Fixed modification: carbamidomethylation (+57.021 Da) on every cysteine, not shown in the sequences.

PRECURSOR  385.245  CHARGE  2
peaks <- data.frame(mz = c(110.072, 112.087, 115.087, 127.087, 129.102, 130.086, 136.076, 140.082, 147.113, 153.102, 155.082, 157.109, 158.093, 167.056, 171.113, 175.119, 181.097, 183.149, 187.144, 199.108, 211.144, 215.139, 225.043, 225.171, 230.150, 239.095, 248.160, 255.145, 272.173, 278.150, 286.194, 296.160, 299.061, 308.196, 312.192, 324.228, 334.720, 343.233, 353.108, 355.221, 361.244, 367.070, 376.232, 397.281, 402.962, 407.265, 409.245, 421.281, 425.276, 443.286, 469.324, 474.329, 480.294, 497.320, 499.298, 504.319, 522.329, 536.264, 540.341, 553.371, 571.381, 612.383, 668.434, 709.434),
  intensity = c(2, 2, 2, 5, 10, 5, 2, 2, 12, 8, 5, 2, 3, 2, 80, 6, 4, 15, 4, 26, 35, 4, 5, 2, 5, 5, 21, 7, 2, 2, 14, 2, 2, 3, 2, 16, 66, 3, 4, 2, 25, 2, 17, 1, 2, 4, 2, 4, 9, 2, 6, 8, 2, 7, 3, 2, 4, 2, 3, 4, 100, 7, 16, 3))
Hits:
- TPPIITK	confident, 99%
Modifications: none
Elemental formula: C36H64N8O10
Intensity explained: 79%
Cleavages seen: 6 of 6
Organism: Phaffia rhodozyma
Observed mass: 768.475 Da
Stretches of unproven order: none
What each peak is: 147.11: y1, 248.16: y2, 361.24: y3, 474.33: y4, 571.38: y5, 286.19: y5++, 668.43: y6, 334.72: y6++, 199.11: b2, 296.16: b3, 409.25: b4, 522.33: b5, 129.10: y1-H2O, 130.09: y1-NH3, 230.15: y2-H2O, 343.23: y3-H2O, 553.37: y5-H2O, 181.10: b2-H2O, 278.15: b3-H2O, 504.32: b5-H2O, 171.11: a2, 183.15: int. PI-CO, 187.14: int. IT-CO, 211.14: int. PI, 215.14: int. IT, 308.20: int. PPI, 324.23: int. PII, 421.28: int. PPII, 425.28: int. PIIT

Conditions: Derived from Phaffia rhodozyma. Conditions of this sample: strain: CBS 6938; genotype: wild type; material: cells; time: 12 h culture; extract: K-ε-GG ubiquitin remnant peptide enrichment. The proteins were cleaved with trypsin. Instrument used: Q Exactive HF-X. Fragmentation used: HCD.